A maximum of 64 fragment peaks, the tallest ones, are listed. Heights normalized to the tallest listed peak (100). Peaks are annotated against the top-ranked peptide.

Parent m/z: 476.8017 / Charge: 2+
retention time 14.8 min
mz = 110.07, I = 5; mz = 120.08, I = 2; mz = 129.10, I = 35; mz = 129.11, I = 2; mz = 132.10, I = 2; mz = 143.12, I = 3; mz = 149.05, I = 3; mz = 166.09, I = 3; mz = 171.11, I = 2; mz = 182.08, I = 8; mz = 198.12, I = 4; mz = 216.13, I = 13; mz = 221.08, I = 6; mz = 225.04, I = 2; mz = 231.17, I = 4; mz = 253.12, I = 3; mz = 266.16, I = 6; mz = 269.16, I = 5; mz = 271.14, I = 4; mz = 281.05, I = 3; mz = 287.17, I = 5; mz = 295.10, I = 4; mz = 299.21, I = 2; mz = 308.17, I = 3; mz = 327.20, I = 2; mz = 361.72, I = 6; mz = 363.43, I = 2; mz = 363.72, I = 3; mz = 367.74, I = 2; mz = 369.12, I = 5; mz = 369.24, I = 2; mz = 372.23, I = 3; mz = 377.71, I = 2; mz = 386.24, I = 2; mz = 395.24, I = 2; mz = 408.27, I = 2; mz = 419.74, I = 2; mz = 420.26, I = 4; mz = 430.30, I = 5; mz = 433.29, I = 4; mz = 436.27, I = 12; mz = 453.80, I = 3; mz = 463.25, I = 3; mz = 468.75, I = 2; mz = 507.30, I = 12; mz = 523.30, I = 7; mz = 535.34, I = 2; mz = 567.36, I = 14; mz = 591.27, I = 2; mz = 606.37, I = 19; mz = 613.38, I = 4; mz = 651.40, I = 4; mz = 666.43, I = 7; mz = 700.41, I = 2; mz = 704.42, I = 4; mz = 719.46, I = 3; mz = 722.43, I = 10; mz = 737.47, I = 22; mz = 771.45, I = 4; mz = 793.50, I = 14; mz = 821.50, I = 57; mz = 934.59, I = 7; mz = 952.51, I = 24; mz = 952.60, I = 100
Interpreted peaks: 132.10 y1, 231.17 y2, 430.30 y4, 567.36 y5, 666.43 y6, 737.47 y7, 369.24 y7^2, 433.29 y8^2, 216.13 b2, 287.17 b3, 386.24 b4, 523.30 b5, 651.40 b6, 722.43 b7, 361.72 b7^2, 821.50 b8, 198.12 b2-18, 269.16 b3-18, 704.42 b7-18, 793.50 a8, 952.60 prec, 299.21 int. KAV, 308.17 int. AVH, 436.27 int. KAVH, 110.07 Imm-H
Best match: SKAVHKAVL (confident)
Mods: none; Mass error: +2.4 ppm; Intensity explained: 61%; Cleavages seen: 8 of 8

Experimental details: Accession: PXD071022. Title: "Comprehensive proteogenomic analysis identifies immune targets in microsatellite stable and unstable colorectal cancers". Biological source: Homo sapiens. Experimental condition: material: primary tumor tissue (colon); clinical group: colorectal adenocarcinoma; extract: HLA class I peptides (W6/32 immunoprecipitation). Peptides analyzed as is, no protease digest. The instrument was Orbitrap Ascend.